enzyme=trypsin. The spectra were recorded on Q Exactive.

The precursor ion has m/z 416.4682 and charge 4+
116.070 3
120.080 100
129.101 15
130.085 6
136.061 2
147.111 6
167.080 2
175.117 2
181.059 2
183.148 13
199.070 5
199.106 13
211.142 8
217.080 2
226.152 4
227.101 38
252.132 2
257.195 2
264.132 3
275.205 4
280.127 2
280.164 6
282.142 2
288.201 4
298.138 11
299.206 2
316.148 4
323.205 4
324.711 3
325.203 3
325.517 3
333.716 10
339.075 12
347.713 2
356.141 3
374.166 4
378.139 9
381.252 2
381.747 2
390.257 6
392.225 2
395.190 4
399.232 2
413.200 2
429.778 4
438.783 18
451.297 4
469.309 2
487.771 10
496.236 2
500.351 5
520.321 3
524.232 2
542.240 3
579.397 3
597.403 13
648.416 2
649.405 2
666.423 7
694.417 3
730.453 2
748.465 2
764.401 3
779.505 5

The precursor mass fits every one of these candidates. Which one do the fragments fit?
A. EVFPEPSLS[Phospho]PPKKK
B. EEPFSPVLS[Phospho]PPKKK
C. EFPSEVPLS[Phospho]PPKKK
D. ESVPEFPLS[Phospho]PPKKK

Pick D, ESVPEFPLS[Phospho]PPKKK.

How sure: 0.99
Peak identities:
y1 147.111
y2 275.205
y4 500.351
y5 597.403
y5(2+) 299.206
y6 764.401
y8(2+) 487.771
y8(3+) 325.517
b2 217.080
b3 316.148
b4 413.200
b5 542.240
y1-H2O 129.101
y1-NH3 130.085
y2-H2O 257.195
y6-H3PO4 666.423
y6-H3PO4(2+) 333.716
y7-H3PO4 779.505
y7-H3PO4(2+) 390.257
y8-H3PO4(2+) 438.783
b2-H2O 199.070
b3-H2O 298.138
b4-H2O 395.190
b5-H2O 524.232
int(PL-CO) 183.148
int(PE-CO) 199.106
int(PL) 211.142
int(PK) 226.152
int(PE) 227.101
int(PPK) 323.205
int(PEF) 374.166
int(PLS[Phospho]) 378.139
int(PPKK) 451.297
F immonium 120.080